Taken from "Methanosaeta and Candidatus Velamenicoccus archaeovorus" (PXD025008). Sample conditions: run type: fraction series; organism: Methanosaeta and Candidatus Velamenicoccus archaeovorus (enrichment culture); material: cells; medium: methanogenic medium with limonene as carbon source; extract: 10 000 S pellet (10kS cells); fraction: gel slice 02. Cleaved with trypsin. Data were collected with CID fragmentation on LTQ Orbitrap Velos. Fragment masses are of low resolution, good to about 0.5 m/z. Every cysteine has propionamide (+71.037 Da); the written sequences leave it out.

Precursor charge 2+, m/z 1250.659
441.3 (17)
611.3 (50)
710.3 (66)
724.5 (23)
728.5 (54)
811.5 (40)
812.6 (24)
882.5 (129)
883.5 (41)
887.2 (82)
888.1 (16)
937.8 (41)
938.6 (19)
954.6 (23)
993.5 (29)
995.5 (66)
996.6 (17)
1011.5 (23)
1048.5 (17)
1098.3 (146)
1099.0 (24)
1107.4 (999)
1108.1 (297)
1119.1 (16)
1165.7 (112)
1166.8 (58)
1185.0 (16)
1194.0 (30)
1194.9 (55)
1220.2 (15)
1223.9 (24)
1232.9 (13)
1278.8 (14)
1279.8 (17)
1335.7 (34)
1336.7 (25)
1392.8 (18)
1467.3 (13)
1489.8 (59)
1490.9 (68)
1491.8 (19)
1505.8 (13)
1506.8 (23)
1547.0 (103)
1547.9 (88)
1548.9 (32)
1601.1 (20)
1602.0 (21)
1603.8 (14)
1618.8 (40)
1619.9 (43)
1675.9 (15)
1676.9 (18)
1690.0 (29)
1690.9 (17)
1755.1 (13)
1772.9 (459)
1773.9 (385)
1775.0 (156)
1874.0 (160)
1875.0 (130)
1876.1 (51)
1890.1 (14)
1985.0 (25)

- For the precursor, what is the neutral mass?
  2499.303 Da, the result of (m/z minus 1.00728) times 2.

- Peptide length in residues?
  Residues: 23.

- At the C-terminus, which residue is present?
  It is arginine (R).

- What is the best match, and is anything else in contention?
  ICPIETPEGPNIGLIASLTTYAR
Conf.: 0.99

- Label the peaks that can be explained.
  611.3: y5
724.5: y6
811.5: y7
882.5: y8
995.5: y9
1165.7: y11
1489.8: y14
1547.0: y15
1772.9: y17
887.2: y17(2+)
1874.0: y18
937.8: y18(2+)
1107.4: y21(2+)
1194.0: y22(2+)
728.5: b6
954.6: b8
1011.5: b9
1335.7: b12
1505.8: b14
1618.8: b15
1690.0: b16
1890.1: b18
1985.0: y19-H2O
1098.3: y21-H2O(2+)
710.3: b6-H2O
993.5: b9-H2O
812.6: y7 isotope
883.5: y8 isotope
996.6: y9 isotope
1166.8: y11 isotope
1336.7: b12 isotope
1490.9: y14 isotope
1547.9: y15 isotope
1619.9: b15 isotope
1690.9: b16 isotope
1773.9: y17 isotope
1875.0: y18 isotope

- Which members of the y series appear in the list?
  y5, y6, y7, y8, y9, y11, y14, y15, y17, y18, y21 and y22.

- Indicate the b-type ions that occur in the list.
  b6, b8, b9, b12, b14, b15, b16 and b18.

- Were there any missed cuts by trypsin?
  It has none.

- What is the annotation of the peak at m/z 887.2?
  m/z 887.2 is identified as y17(2+), representing the last 17 residues (PEGPNIGLIASLTTYAR), charge 2+.